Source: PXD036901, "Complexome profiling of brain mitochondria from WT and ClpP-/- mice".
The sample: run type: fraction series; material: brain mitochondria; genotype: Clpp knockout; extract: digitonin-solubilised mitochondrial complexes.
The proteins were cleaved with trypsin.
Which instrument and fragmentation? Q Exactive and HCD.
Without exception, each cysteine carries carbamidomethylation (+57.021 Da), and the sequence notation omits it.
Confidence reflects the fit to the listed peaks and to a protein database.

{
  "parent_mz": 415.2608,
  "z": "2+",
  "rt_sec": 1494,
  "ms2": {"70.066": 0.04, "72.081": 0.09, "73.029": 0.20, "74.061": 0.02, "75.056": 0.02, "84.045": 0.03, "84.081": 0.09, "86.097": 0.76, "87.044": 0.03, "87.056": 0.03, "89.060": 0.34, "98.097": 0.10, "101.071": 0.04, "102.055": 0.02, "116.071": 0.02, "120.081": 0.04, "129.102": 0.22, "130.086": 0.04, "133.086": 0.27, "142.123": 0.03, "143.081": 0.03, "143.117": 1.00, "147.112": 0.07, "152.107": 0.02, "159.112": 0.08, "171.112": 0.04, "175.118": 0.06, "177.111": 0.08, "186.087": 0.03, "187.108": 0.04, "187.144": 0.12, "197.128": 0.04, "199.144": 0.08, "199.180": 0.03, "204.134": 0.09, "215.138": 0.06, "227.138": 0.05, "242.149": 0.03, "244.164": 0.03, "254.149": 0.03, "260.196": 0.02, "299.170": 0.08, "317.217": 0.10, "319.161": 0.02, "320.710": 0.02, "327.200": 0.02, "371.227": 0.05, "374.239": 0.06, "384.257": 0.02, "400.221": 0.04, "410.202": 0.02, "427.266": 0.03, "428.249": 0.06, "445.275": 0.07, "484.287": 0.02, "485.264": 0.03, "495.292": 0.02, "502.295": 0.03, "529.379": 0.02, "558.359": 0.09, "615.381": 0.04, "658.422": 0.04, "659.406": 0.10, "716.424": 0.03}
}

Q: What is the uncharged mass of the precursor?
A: 828.507 Da, from (m/z − 1.00728) × 2.

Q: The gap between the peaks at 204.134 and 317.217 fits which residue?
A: They sit 113.083 apart, and that matches leucine or isoleucine (L/I) (residue mass 113.084).

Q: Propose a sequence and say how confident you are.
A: LANTIIGK
Estimated probability: 90%
Competing matches: none found

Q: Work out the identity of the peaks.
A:
imm(T)	74.061
imm(K-NH3)	84.081
imm(L/I)	86.097
imm(N)	87.056
y1-H2O	129.102
y1-NH3	130.086
y1	147.112
y2-NH3	187.108
y2	204.134
b3	299.170
y3	317.217
b4	400.221
b5-H2O	495.292
y7	716.424